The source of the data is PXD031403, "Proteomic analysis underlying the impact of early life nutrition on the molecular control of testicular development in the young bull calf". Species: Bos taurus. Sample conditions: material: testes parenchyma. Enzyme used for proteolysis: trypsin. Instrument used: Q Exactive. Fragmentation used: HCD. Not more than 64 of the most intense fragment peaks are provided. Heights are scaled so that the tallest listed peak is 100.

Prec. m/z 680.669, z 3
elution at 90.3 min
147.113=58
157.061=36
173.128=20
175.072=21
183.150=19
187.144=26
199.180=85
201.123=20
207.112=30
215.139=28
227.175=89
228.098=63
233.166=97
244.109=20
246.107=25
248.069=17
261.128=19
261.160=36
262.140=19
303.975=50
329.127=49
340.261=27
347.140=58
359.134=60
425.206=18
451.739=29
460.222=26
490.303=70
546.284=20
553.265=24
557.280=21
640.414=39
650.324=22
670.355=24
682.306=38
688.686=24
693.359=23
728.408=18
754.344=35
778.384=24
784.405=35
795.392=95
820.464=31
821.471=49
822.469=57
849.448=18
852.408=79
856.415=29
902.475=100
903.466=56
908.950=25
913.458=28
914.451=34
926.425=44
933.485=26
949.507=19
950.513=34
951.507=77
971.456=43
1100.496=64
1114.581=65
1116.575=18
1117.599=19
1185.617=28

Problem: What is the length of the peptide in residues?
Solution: Its length is 17 residues.

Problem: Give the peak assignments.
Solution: 147.113 y1 | 248.069 b2 | 329.127 b3-18 | 347.140 b3 | 460.222 b4 | 490.303 y4 | 557.280 b5 | 670.355 b6 | 784.405 y6 | 849.448 y7-64 | 913.458 y7

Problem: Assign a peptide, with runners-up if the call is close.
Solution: C[+57.0215]SVLPLSQNQEFM[+15.9949]PFVK, probability 0.99